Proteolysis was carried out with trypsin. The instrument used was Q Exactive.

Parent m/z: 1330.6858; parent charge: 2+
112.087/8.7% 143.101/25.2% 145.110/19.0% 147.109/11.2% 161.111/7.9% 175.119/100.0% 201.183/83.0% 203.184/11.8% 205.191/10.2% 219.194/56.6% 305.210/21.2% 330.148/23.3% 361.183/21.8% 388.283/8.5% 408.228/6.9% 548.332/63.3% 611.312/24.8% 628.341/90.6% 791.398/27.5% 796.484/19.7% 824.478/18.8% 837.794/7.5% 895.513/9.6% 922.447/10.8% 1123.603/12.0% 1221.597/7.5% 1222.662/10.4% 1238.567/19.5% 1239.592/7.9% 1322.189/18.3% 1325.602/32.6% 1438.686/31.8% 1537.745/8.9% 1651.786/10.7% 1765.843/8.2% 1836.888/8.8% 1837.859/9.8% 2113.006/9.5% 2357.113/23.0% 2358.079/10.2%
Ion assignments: immonium R-NH3 112.09, y1 175.12, cleaved tag 305.21, y3 361.18, b2 548.33, y6-NH3 611.31, y6 628.34, y7 791.40, a4 796.48, b4 824.48, b5 895.51, y8 922.45, b7 1123.60, b8 1222.66, y12 1238.57, precursor-NH3²⁺ 1322.19, y13 1325.60, y14 1438.69, y15 1537.75, y16 1651.79, y17 1765.84, y18 1836.89, y20 2113.01
Putative peptide: [+304.2054]-KDLYANNVLSGGTTMYPGIADR (confidence 0.60) / K[+304.2054]DLYANNVLSGGTTMYPGIADR (confidence 0.35)